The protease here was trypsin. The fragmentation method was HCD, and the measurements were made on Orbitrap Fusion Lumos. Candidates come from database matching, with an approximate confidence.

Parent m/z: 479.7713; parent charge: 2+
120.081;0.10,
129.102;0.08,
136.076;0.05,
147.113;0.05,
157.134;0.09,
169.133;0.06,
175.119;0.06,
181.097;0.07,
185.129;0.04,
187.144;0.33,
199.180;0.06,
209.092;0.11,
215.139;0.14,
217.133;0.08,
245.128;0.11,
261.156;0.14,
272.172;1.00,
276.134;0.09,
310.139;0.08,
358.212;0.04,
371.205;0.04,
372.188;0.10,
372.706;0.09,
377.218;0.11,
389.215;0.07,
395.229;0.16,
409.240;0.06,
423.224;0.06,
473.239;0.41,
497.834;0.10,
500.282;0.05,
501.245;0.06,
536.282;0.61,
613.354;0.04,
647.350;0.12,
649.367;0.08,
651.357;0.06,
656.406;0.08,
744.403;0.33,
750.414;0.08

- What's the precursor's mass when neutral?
  957.528 Da, the result of (m/z minus 1.00728) times 2.

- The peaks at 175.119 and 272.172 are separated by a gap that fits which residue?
  Taking the difference yields 97.053, in agreement with proline (P), residue mass 97.053.

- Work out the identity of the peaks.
  175.119 (y1+) | 272.172 (y2+) | 500.282 (y4+) | 647.350 (y5+) | 744.403 (y6+) | 372.706 (y6++) | 423.224 (y7++) | 215.139 (b2+) | 187.144 (a2+) | 217.133 (int PF-CO) | 245.128 (int PF) | 358.212 (int PFL) | 473.239 (int PFLD) | 120.081 (F immonium)

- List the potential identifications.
    LTPFLDPR	99%

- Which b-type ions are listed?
  b2.

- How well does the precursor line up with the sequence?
  We calculate m/z 479.7715, so the error is -0.3 ppm.

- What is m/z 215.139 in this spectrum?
  The peak at m/z 215.139 is assigned to b2+, which represents the first 2 residues (LT), charge 1+.